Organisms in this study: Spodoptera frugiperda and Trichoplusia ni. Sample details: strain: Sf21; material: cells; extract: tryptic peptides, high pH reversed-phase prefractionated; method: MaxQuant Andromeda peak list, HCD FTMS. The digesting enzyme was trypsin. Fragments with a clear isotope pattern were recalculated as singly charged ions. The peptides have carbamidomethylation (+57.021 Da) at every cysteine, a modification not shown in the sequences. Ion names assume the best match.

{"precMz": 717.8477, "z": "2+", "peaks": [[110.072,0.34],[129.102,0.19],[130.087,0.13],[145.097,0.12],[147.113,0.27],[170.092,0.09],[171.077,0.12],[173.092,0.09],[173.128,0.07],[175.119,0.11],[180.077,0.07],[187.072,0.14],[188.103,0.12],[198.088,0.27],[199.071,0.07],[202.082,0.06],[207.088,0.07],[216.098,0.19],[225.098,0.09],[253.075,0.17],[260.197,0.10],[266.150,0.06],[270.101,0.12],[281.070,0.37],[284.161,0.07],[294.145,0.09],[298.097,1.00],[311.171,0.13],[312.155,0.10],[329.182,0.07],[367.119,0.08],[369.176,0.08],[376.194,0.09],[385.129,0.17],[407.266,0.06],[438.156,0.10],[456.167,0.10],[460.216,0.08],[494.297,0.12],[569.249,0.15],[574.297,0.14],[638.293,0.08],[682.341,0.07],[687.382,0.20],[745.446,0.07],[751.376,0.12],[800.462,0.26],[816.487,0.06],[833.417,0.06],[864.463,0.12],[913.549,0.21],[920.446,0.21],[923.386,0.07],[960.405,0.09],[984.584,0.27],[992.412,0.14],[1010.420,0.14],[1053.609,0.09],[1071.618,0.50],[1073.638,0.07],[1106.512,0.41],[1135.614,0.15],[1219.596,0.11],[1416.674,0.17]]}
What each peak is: 147.11 -> y1 +K | 260.20 -> y2 +L | 407.27 -> y3 +F | 494.30 -> y4 +S | 833.42 -> y7 +DSH | 920.45 -> y8 +S | 1106.51 -> y10 +GE | 1219.60 -> y11 +I | 216.10 -> b2 +QS | 329.18 -> b3 +I | 129.10 -> y1-H2O | 130.09 -> y1-NH3 | 198.09 -> b2-H2O | 199.07 -> b2-NH3 | 311.17 -> b3-H2O | 312.16 -> b3-NH3 | 369.18 -> b4-NH3 | 923.39 -> b9-H2O | 1010.42 -> b10-H2O | 188.10 -> a2 | 110.07 -> Imm-H
Possible identities:
1. QSIGESDSHSFLK, 99%
PTMs: none
Molecular formula: C61H95N17O23
Monoisotopic mass: 1433.6787 Da
Matched intensity: 33%
Cleavages seen: 8 of 12
Residues the ladder does not order: Q1-S2, G4-E5, D7-H9